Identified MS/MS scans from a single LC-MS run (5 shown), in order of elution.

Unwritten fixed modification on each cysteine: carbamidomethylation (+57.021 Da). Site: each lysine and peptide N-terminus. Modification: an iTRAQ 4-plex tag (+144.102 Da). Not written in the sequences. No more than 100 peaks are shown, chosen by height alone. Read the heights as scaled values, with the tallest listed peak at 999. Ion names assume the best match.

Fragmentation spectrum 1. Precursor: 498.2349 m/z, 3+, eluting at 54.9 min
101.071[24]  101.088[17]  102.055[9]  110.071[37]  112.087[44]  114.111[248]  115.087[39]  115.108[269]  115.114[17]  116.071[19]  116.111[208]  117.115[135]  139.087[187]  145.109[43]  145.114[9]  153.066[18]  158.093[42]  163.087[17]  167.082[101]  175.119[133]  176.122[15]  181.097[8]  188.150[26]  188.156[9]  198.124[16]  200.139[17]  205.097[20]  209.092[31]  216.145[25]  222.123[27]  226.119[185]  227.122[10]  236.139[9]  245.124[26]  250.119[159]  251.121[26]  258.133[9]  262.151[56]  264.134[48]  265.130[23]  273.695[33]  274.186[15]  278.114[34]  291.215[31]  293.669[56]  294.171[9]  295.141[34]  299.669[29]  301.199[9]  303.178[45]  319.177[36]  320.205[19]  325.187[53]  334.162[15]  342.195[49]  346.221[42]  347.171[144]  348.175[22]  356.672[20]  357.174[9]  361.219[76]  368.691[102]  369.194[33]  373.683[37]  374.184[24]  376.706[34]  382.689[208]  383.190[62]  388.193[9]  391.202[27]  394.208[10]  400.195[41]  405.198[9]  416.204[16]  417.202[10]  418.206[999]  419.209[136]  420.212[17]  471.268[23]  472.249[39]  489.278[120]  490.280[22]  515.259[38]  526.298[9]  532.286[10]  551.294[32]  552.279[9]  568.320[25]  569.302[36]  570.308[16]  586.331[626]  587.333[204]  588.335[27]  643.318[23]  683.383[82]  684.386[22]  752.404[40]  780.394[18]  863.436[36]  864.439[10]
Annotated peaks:
175.119	y1
262.151	y2
361.219	y3
489.278	y4
586.331	y5
293.669	y5²⁺
683.383	y6
342.195	y6²⁺
216.145	b1
303.178	b2
418.206	b3
515.259	b4
643.318	b5
158.093	y1-NH3
245.124	y2-NH3
471.268	y4-H2O
472.249	y4-NH3
236.139	y4-H2O²⁺
568.320	y5-H2O
569.302	y5-NH3
752.404	y7-H3PO4
376.706	y7-H3PO4²⁺
400.195	b3-H2O
188.150	a1
198.124	int. PQ-CO
226.119	int. PQ
325.187	int. PQV
101.071	imm Q
112.087	imm R-NH3
145.109	tag ion
114.111	tag reporter
115.108	tag reporter
115.114	tag reporter
116.111	tag reporter
117.115	tag reporter
176.122	y1 M+1
227.122	int. PQ M+1
294.171	y5²⁺ M+1
419.209	b3 M+1
420.212	b3 M+2
490.280	y4 M+1
570.308	y5-NH3 M+1
587.333	y5 M+1
588.335	y5 M+2
684.386	y6 M+1
Proposed peptides:
1) ASDPQS[Phospho]PPQVSR (prob. 99%)
Elemental formula: C56[13C]3H98N18[15N]O24P; Error: -0.8 ppm; Backbone bonds with an ion: 11 of 11; Organism: Mus musculus; Measured neutral mass: 1491.683 Da

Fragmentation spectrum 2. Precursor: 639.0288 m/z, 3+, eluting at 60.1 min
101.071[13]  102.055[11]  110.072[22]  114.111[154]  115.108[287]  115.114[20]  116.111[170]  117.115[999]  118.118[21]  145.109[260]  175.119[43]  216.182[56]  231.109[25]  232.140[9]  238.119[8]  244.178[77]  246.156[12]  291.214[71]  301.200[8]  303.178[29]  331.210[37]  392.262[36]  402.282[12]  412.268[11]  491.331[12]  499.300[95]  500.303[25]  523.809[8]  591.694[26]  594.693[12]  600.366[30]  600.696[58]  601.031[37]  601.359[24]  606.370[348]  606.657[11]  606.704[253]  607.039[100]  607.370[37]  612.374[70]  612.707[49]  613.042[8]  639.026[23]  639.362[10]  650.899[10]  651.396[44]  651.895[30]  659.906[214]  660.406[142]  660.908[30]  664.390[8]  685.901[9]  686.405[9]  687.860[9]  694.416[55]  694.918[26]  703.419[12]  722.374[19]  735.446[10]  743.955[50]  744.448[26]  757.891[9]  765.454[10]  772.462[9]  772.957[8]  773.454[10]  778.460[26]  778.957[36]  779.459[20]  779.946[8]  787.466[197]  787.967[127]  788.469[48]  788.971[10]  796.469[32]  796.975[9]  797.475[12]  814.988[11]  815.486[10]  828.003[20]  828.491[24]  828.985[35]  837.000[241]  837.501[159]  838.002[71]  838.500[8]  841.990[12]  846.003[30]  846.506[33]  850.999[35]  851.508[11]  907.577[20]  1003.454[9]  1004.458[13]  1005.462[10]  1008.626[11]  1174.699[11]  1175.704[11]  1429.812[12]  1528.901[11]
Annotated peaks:
291.214	y1
392.262	y2
491.331	y3
907.577	y6
1008.626	y7
659.906	y10²⁺
244.178	b1
331.210	b2
650.899	y10-H2O²⁺
651.396	y10-NH3²⁺
694.416	y11-H3PO4²⁺
743.955	y12-H3PO4²⁺
787.466	y13-H3PO4²⁺
412.268	b3-H2O
499.300	b4-H3PO4
216.182	a1
402.282	a3
606.370	parent-H3PO4³⁺
639.026	parent³⁺
145.109	tag ion
114.111	tag reporter
115.108	tag reporter
115.114	tag reporter
116.111	tag reporter
117.115	tag reporter
118.118	tag reporter M+1
500.303	b4-H3PO4 M+1
606.704	parent-H3PO4³⁺ M+1
607.039	parent-H3PO4³⁺ M+2
607.370	parent-H3PO4³⁺ M+3
639.362	parent³⁺ M+1
651.895	y10-NH3²⁺ M+1
660.406	y10²⁺ M+1
660.908	y10²⁺ M+2
694.918	y11-H3PO4²⁺ M+1
787.967	y13-H3PO4²⁺ M+1
788.469	y13-H3PO4²⁺ M+2
788.971	y13-H3PO4²⁺ M+3
Proposed peptides:
1) VSVS[Phospho]PGRTSGKVTK (prob. 99%)
Elemental formula: C71[13C]9H144N22[15N]3O26P; Error: -1.0 ppm; Backbone bonds with an ion: 8 of 13; Organism: Mus musculus; Measured neutral mass: 1914.065 Da

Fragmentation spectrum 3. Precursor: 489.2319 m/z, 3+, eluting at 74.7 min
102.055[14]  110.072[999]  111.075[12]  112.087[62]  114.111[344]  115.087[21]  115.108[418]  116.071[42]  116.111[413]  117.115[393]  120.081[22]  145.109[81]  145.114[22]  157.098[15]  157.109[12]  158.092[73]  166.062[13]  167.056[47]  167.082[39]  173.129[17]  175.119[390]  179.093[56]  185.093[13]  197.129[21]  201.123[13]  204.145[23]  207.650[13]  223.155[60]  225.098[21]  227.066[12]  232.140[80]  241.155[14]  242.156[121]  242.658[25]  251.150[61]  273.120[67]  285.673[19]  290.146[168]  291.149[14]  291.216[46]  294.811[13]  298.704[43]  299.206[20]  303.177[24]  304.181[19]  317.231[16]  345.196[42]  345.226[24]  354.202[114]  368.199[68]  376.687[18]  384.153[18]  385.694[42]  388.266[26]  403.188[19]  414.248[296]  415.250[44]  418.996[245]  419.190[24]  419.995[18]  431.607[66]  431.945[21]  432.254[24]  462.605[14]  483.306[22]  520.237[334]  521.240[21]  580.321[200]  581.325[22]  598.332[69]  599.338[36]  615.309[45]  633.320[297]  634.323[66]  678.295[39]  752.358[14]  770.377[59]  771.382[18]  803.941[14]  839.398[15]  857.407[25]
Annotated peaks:
175.119	y1
290.146	y2
419.190	y3
520.237	y4
633.320	y5
770.377	y6
385.694	y6²⁺
857.407	y7
232.140	b1
345.226	b2
157.109	y1-H2O
158.092	y1-NH3
273.120	y2-NH3
615.309	y5-H2O
376.687	y6-H2O²⁺
839.398	y7-H2O
414.248	b3-H3PO4
598.332	b5-H3PO4
678.295	b5-H2O
368.199	b6-H3PO4²⁺
204.145	a1
317.231	a2
157.098	int. PS-CO
167.082	int. PS-H2O
185.093	int. PS
223.155	int. HL-CO
225.098	int. SH
251.150	int. HL
102.055	imm E
110.072	imm H
112.087	imm R-NH3
145.109	tag ion
114.111	tag reporter
115.108	tag reporter
116.111	tag reporter
117.115	tag reporter
111.075	imm H M+1
291.149	y2 M+1
415.250	b3-H3PO4 M+1
521.240	y4 M+1
599.338	b5-H3PO4 M+1
634.323	y5 M+1
771.382	y6 M+1
Proposed peptides:
1) SLS[Phospho]PSHLTEDR (prob. 95%)
2) SLSPS[Phospho]HLTEDR (prob. 5%)
The doubt is over which residue is modified.
Elemental formula: C55[13C]3H97N17[15N]O24P; Error: +0.5 ppm; Backbone bonds with an ion: 9 of 10; Organism: Mus musculus; Measured neutral mass: 1464.674 Da

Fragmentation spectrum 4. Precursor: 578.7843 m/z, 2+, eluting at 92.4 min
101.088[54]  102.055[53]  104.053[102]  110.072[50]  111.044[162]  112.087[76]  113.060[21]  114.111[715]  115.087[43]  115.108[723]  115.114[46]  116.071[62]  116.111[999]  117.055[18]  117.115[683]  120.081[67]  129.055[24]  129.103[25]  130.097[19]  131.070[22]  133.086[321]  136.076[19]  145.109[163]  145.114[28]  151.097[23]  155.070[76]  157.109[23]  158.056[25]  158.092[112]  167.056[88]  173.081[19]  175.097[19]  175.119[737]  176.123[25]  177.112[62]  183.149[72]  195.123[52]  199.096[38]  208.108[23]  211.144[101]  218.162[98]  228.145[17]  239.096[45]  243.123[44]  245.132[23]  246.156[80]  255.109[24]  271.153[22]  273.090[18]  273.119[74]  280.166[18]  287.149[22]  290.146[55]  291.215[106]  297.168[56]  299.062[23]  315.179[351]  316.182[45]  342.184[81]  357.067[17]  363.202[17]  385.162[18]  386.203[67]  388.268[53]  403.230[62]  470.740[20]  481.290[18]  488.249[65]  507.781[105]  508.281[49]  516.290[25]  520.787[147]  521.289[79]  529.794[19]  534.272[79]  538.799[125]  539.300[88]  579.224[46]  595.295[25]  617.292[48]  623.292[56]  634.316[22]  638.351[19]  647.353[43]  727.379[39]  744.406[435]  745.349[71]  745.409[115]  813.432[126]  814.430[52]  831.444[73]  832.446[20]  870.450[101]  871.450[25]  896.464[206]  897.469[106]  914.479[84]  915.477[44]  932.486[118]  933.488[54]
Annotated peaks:
175.119	y1
290.146	y2
403.230	y3
534.272	y4
647.353	y5
744.406	y6
246.156	b1
623.292	b4
157.109	y1-H2O
158.092	y1-NH3
273.119	y2-NH3
386.203	y3-NH3
727.379	y6-NH3
813.432	y7-H3PO4
315.179	b2-H3PO4
218.162	a1
385.162	a2
595.295	a4
529.794	parent-H3PO4²⁺
342.184	int. PLM
104.053	imm M
112.087	imm R-NH3
145.109	tag ion
114.111	tag reporter
115.108	tag reporter
115.114	tag reporter
116.111	tag reporter
117.115	tag reporter
176.123	y1 M+1
316.182	b2-H3PO4 M+1
745.409	y6 M+1
814.430	y7-H3PO4 M+1
Proposed peptides:
1) TS[Phospho]PLMLDR (prob. 98%)
Elemental formula: C43[13C]3H82N12[15N]O17PS; Error: +5.1 ppm; Backbone bonds with an ion: 7 of 7; Organism: Mus musculus; Measured neutral mass: 1155.554 Da

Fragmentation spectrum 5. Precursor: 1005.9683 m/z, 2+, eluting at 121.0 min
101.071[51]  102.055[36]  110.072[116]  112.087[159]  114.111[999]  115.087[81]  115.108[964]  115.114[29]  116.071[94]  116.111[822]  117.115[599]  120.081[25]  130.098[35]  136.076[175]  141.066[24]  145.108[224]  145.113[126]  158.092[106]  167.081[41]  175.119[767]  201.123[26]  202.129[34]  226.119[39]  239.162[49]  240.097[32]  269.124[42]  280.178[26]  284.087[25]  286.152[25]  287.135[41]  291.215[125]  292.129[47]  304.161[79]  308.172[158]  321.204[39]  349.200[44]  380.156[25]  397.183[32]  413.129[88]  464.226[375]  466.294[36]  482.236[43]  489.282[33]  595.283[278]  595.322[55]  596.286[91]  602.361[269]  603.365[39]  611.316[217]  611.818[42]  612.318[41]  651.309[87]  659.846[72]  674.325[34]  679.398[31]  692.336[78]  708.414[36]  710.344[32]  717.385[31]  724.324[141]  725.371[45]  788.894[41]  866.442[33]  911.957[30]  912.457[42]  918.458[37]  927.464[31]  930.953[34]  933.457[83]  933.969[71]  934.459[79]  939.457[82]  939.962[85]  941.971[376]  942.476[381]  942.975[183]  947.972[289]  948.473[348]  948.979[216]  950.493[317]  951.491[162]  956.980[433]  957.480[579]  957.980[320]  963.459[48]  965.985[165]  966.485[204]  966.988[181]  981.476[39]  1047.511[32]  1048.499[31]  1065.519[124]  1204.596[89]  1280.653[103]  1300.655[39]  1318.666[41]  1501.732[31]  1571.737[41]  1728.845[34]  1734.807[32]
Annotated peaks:
175.119	y1
304.161	y2
595.283	y4
724.324	y5
950.493	y7
1065.519	y8
611.316	y9²⁺
725.371	y11²⁺
308.172	b1
158.092	y1-NH3
286.152	y2-H2O
287.135	y2-NH3
1047.511	y8-H2O
1048.499	y8-NH3
1204.596	y9-NH3
464.226	b3-H3PO4
692.336	b5-H3PO4
963.459	b7-H3PO4
482.236	b7-H3PO4²⁺
595.322	b9-H3PO4²⁺
1318.666	b10-H3PO4
659.846	b10-H3PO4²⁺
280.178	a1
956.980	parent-H3PO4²⁺
292.129	int. YQ
101.071	imm Q
102.055	imm E
112.087	imm R-NH3
136.076	imm Y
145.108	tag ion
114.111	tag reporter
115.108	tag reporter
115.114	tag reporter
116.111	tag reporter
117.115	tag reporter
596.286	y4 M+1
611.818	y9²⁺ M+1
612.318	y9²⁺ M+2
951.491	y7 M+1
957.480	parent-H3PO4²⁺ M+1
957.980	parent-H3PO4²⁺ M+2
Proposed peptides:
1) YSS[Phospho]LDRDLIEYQER (prob. 85%)
2) YS[Phospho]SLDRDLIEYQER (prob. 15%)
The doubt is over which residue is modified.
Elemental formula: C81[13C]3H132N22[15N]O32P; Error: +0.2 ppm; Backbone bonds with an ion: 9 of 13; Organism: Mus musculus; Measured neutral mass: 2009.922 Da

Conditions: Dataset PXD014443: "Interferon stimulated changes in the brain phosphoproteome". The sample was sourced from Mus musculus. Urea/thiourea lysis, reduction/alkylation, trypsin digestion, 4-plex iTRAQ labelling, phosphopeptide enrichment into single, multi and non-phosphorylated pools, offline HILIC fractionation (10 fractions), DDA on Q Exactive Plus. The sample: material: primary astrocytes; extract: singly phosphorylated peptides; fraction: 2. Digestion of the proteins employed trypsin.